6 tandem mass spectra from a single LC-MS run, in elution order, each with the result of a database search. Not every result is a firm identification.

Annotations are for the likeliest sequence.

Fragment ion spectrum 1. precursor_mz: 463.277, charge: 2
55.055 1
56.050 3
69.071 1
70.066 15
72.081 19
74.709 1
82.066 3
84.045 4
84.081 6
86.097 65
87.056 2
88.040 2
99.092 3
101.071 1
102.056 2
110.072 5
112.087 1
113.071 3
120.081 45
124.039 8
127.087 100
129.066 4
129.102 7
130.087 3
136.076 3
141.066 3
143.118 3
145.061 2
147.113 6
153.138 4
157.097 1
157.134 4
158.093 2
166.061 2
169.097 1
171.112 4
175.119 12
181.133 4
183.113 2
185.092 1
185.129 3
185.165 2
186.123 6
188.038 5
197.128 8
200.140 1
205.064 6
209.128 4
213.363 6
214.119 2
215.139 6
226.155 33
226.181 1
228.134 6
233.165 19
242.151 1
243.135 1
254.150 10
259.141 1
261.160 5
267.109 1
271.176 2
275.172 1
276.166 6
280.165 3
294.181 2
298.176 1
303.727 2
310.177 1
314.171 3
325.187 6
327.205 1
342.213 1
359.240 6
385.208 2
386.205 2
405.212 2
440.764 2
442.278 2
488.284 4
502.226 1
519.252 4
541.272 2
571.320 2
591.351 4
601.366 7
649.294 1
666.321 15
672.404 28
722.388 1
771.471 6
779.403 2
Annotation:
- 175.119: y_1
- 442.278: y_4
- 571.320: y_5
- 171.112: b_2
- 242.151: b_3
- 158.093: y_1-NH3
- 143.118: a_2
- 314.171: ALE internal
- 385.208: AALE internal
- 70.066: immonium P
- 72.081: immonium V
- 84.045: immonium E-H2O
- 86.097: immonium L/I
- 102.056: immonium E
- 112.087: immonium R-NH3
ID: VAALEAPVR (45%); something else (55%)
Precursor neutral mass: 924.539 Da

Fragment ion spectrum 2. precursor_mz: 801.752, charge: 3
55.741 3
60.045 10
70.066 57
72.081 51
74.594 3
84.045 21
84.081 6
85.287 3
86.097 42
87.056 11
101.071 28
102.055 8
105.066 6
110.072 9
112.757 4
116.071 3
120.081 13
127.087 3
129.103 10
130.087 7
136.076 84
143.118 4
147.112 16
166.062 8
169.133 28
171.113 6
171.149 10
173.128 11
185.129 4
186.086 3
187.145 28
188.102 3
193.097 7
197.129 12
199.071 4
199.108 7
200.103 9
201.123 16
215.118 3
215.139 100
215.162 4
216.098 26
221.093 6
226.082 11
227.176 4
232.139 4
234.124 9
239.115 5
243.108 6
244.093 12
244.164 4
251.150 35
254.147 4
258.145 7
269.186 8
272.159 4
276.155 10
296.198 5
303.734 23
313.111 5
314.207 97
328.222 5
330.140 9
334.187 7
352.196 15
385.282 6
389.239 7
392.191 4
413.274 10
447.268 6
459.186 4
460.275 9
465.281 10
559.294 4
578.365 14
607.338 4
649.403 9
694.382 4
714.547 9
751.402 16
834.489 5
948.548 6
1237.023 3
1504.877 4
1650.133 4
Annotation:
- 147.112: y_1
- 276.155: y_2
- 389.239: y_3
- 460.275: y_4
- 607.338: y_5
- 694.382: y_6
- 751.402: y_7
- 251.150: b_2
- 352.196: b_3
- 465.281: b_4
- 578.365: b_5
- 649.403: b_6
- 834.489: b_8
- 129.103: y_1-H2O
- 130.087: y_1-NH3
- 258.145: y_2-H2O
- 334.187: b_3-H2O
- 447.268: b_4-H2O
- 328.222: TLL internal
- 330.140: SQN internal
- 459.186: SQNE internal
- 60.045: immonium S
- 70.066: immonium P
- 72.081: immonium V
- 84.045: immonium E-H2O
- 84.081: immonium K-NH3
- 86.097: immonium L/I
- 87.056: immonium N
- 101.071: immonium Q
- 102.055: immonium E
- 110.072: immonium H
- 120.081: immonium F
- 136.076: immonium Y
ID: LHTLLAQGYSQNEPVGSFALEK as its M+1 isotope (98%)
Elemental formula: C108H168N28O34 | Share of listed intensity explained: 49% | Precursor neutral mass: 2402.234 Da (M+1 peak) | Order not fixed by the main ion series: L1-H2, Q7-G8, Y9-V15

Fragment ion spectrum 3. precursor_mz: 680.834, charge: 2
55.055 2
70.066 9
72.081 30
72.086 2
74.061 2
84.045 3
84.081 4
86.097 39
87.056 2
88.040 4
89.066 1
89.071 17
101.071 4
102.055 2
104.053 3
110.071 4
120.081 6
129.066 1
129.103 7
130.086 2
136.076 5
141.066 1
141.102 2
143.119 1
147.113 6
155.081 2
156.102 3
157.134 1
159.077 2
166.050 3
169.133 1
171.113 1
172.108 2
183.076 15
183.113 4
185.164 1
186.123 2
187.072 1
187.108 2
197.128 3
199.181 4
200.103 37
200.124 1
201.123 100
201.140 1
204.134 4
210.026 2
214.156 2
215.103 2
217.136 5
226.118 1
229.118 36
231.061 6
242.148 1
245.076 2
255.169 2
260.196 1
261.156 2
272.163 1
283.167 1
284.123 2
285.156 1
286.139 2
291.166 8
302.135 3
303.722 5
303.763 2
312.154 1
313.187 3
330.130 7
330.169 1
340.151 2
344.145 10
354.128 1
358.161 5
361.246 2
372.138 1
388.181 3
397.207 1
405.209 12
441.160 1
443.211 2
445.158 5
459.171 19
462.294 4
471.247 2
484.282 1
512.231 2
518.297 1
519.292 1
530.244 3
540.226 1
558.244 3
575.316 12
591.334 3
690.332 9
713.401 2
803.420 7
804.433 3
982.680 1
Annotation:
- 147.113: y_1
- 204.134: y_2
- 291.166: y_3
- 405.209: y_4
- 518.297: y_5
- 575.316: y_6
- 803.420: y_8
- 229.118: b_2
- 344.145: b_3
- 459.171: b_4
- 558.244: b_5
- 129.103: y_1-H2O
- 130.086: y_1-NH3
- 186.123: y_2-H2O
- 187.108: y_2-NH3
- 388.181: y_4-NH3
- 441.160: b_4-H2O
- 540.226: b_5-H2O
- 88.040: a_1
- 201.123: a_2
- 530.244: a_5
- 143.119: GL-CO internal
- 171.113: GL internal
- 215.103: DV internal
- 231.061: DD internal
- 285.156: GLN internal
- 286.139: IDG internal
- 330.130: DDV internal
- 443.211: IDDV internal
- 72.081: immonium V
- 84.081: immonium K-NH3
- 86.097: immonium L/I
- 87.056: immonium N
ID: DIDDVIDGLNSGK (99%)
Elemental formula: C56H93N15O24 | Share of listed intensity explained: 60% | Precursor neutral mass: 1359.653 Da | Order not fixed by the main ion series: D1-I2, I6-D7

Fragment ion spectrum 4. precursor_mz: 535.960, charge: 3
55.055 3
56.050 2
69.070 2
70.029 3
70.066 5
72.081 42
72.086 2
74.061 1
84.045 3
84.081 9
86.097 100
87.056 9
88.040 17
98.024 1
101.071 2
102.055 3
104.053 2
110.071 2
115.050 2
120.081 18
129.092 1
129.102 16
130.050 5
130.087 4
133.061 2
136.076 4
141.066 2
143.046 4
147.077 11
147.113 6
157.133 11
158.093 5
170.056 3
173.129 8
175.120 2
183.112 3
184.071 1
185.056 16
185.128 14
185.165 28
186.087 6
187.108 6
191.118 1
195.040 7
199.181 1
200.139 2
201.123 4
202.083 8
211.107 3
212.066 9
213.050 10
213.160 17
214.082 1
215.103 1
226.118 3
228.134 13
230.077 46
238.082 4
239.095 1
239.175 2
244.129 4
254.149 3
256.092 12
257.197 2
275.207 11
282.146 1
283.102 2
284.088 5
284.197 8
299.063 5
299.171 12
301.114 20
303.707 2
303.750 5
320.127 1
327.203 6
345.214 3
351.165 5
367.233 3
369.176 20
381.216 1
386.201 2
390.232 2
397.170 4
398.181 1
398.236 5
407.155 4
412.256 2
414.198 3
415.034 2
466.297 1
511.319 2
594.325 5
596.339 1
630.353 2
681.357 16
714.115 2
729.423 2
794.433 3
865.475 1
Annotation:
- 147.113: y_1
- 74.061: y_1 2+
- 275.207: y_2
- 390.232: y_3
- 594.325: y_5
- 681.357: y_6
- 794.433: y_7
- 865.475: y_8
- 596.339: y_11 2+
- 230.077: b_2
- 301.114: b_3
- 414.198: b_4
- 129.102: y_1-H2O
- 130.087: y_1-NH3
- 257.197: y_2-H2O
- 187.108: y_3-NH3 2+
- 212.066: b_2-H2O
- 213.050: b_2-NH3
- 283.102: b_3-H2O
- 284.088: b_3-NH3
- 397.170: b_4-NH3
- 88.040: a_1
- 202.083: a_2
- 386.201: a_4
- 157.133: AL-CO internal
- 158.093: NA-CO internal
- 173.129: IS-CO internal
- 183.112: IS-H2O internal
- 185.128: AL internal
- 185.165: LV-CO internal
- 186.087: NA internal
- 200.139: LN-CO internal
- 201.123: IS internal
- 213.160: LV internal
- 228.134: LN internal
- 244.129: DK internal
- 284.197: ALV internal
- 299.171: NAL internal
- 327.203: VLN internal
- 398.236: NALV internal
- 407.155: SGFD internal
- 412.256: LNAI internal
- 72.081: immonium V
- 84.081: immonium K-NH3
- 86.097: immonium L/I
- 87.056: immonium N
- 120.081: immonium F
ID: DNALVLNAISGFDKK as its M+1 isotope (99%)
Elemental formula: C71H117N19O23 | Share of listed intensity explained: 75% | Precursor neutral mass: 1604.858 Da (M+1 peak) | Order not fixed by the main ion series: D1-N2, V5-N7, G11-F12

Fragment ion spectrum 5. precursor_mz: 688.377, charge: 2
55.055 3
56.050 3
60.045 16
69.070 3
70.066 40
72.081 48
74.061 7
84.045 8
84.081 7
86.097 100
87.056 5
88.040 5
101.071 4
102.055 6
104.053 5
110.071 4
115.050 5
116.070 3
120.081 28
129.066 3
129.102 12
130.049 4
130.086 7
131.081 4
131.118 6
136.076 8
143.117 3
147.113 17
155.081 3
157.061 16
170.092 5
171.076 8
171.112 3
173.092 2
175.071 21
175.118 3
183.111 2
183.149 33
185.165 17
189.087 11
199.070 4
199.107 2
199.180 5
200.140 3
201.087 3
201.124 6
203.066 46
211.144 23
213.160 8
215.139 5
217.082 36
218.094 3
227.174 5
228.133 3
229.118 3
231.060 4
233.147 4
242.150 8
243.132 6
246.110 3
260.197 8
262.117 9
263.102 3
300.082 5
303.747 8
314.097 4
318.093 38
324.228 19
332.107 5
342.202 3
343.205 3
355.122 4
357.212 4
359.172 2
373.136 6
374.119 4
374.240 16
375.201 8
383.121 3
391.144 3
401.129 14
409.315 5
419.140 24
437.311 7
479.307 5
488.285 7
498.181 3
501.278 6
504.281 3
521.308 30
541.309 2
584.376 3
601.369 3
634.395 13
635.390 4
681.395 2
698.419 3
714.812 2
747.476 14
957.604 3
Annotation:
- 147.113: y_1
- 260.197: y_2
- 374.240: y_3
- 521.308: y_4
- 634.395: y_5
- 747.476: y_6
- 957.604: y_8
- 479.307: y_8 2+
- 203.066: b_2
- 318.093: b_3
- 419.140: b_4
- 129.102: y_1-H2O
- 130.086: y_1-NH3
- 357.212: y_3-NH3
- 504.281: y_4-NH3
- 300.082: b_3-H2O
- 401.129: b_4-H2O
- 498.181: b_5-H2O
- 60.045: a_1
- 175.071: a_2
- 391.144: a_4
- 171.112: TP-CO internal
- 183.149: PI-CO internal
- 189.087: DT-CO internal
- 199.070: DT-H2O internal
- 199.107: TP internal
- 199.180: IL-CO internal
- 200.140: NI-CO internal
- 211.144: PI internal
- 217.082: DT internal
- 227.174: IL internal
- 228.133: NI internal
- 231.060: DD internal
- 262.117: FN internal
- 314.097: DDT-H2O internal
- 324.228: PIL internal
- 332.107: DDT internal
- 375.201: IFN internal
- 437.311: PILI internal
- 488.285: LIFN internal
- 584.376: PILIF internal
- 698.419: PILIFN internal
- 70.066: immonium P
- 74.061: immonium T
- 84.081: immonium K-NH3
- 86.097: immonium L/I
- 87.056: immonium N
- 88.040: immonium D
- 120.081: immonium F
ID: SDDTPILIFNIK (99%)
Elemental formula: C63H102N14O20 | Share of listed intensity explained: 71% | Precursor neutral mass: 1374.739 Da | Order not fixed by the main ion series: S1-D2, P5-I6

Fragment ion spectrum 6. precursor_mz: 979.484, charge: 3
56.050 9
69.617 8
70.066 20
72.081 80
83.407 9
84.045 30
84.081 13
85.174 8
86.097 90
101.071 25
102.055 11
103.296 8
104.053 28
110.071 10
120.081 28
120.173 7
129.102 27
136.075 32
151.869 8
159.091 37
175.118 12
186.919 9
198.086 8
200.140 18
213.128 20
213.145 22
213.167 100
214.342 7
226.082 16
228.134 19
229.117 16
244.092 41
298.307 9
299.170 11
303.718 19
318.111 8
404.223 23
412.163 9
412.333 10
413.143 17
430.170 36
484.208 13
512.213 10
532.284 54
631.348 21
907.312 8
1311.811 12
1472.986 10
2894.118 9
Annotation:
- 175.118: y_1
- 404.223: y_4
- 532.284: y_6
- 631.348: y_7
- 244.092: b_2
- 430.170: b_3
- 226.082: b_2-H2O
- 412.163: b_3-H2O
- 413.143: b_3-NH3
- 512.213: b_4-NH3
- 101.071: a_1
- 200.140: NL-CO internal
- 228.134: NL internal
- 229.117: VE internal
- 72.081: immonium V
- 84.045: immonium E-H2O
- 84.081: immonium K-NH3
- 86.097: immonium L/I
- 102.055: immonium E
- 136.075: immonium Y
- 159.091: immonium W
ID: QDWVELAIENLSKEEYDELVGAGATR as its M+1 isotope (60%); something else (40%)
Precursor neutral mass: 2935.430 Da (M+1 peak)

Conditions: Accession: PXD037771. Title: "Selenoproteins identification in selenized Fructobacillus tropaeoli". Origin (species): Fructobacillus tropaeoli. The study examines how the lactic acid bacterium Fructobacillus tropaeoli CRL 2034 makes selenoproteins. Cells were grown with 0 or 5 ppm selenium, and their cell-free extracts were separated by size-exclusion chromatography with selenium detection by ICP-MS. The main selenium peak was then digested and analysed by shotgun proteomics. Cell-free extract separated by SEC (Superdex 200) with ICP-MS detection of Se; main peak collected, reduced (DTT), alkylated (iodoacetamide), trypsin digested on filter; nanoLC C18 90 min gradient, Q Exactive HF MS/MS. Digestion enzyme: trypsin. Tandem mass spectra were obtained on Q Exactive HF by means of HCD fragmentation.